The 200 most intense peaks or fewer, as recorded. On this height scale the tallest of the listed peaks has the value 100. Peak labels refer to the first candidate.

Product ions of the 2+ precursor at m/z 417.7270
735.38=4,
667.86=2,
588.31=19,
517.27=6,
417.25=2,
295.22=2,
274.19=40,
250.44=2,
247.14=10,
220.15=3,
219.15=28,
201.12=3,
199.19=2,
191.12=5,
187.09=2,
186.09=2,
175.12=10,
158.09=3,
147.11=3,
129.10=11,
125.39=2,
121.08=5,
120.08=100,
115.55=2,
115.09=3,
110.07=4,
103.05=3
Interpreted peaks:
175.12: y1 +R
274.19: y2 +V
517.27: y5 +AGD
588.31: y6 +A
735.38: y7 +F
247.14: b2 +VF
158.09: y1-NH3
219.15: a2
120.08: F immonium
121.08: F immonium iso1
220.15: a2 iso1
Top candidate: VFAAGDVR
Assignment confidence: very strong, 99%
Other contenders: n/a
Mods: none
Explained intensity: 83%
Species: Cupriavidus necator
Measured neutral mass: 833.439 Da

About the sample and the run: Biological source: Cupriavidus necator H16. Sample conditions: strain: Re2058/pCB113 (derived from H16); material: promoter pull-down eluate from crude protein extract; medium: mineral salts medium with canola oil and urea; treatment: promoter DNA pull-down. Digestion enzyme: trypsin. Data acquired on Q Exactive HF. Fragments with a clear isotope pattern were recalculated as singly charged ions.